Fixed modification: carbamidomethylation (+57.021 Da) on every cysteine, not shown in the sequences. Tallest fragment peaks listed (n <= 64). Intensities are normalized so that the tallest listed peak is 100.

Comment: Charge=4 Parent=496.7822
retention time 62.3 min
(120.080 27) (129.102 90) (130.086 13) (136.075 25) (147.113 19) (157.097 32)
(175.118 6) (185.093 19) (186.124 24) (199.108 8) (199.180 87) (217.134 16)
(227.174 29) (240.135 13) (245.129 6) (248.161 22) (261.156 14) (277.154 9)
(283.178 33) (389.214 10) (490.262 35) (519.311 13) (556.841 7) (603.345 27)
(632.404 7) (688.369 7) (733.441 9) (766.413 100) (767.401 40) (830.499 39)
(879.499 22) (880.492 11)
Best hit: SPFEKPSVPGKPTITAVTK
Confidence in the match: 90%
Modifications: none
Precursor mass error: -2.2 ppm
Share of listed intensity explained: 40%
Backbone bonds with an ion: 8 of 18
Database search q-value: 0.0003
From protein: Titin (Ttn, A0A8I5ZUN3)
Location: 31145-31163
Taxon: Rattus norvegicus
Neutral mass: 1983.100 Da
Stretches of unproven order: S1-P2, F3-V8, P9-K11, T15-V17
Assignments:
(120.080 27)(F immonium) (129.102 90)(y1-H2O) (130.086 13)(y1-NH3) (136.075 25)(unknown) (147.113 19)(y1) (157.097 32)(a2)
(175.118 6)(unknown) (185.093 19)(b2) (186.124 24)(unknown) (199.108 8)(unknown) (199.180 87)(unknown) (217.134 16)(unknown)
(227.174 29)(unknown) (240.135 13)(unknown) (245.129 6)(unknown) (248.161 22)(y2) (261.156 14)(unknown) (277.154 9)(unknown)
(283.178 33)(int PGK) (389.214 10)(unknown) (490.262 35)(unknown) (519.311 13)(y5) (556.841 7)(y11++) (603.345 27)(unknown)
(632.404 7)(y6) (688.369 7)(unknown) (733.441 9)(y7) (766.413 100)(unknown) (767.401 40)(unknown) (830.499 39)(y8)
(879.499 22)(unknown) (880.492 11)(unknown)
Probably mixed in: ILYLTQGGK (2+, m/z 496.79): b2 227.174; y3 261.156; y4 389.214; y5 490.262; y6 603.345; y7 766.413; y8 879.499

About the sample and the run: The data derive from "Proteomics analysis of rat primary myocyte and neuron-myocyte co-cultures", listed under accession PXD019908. Species of origin: Rattus norvegicus. Cleaved with trypsin. Tandem mass spectra were obtained on Q Exactive.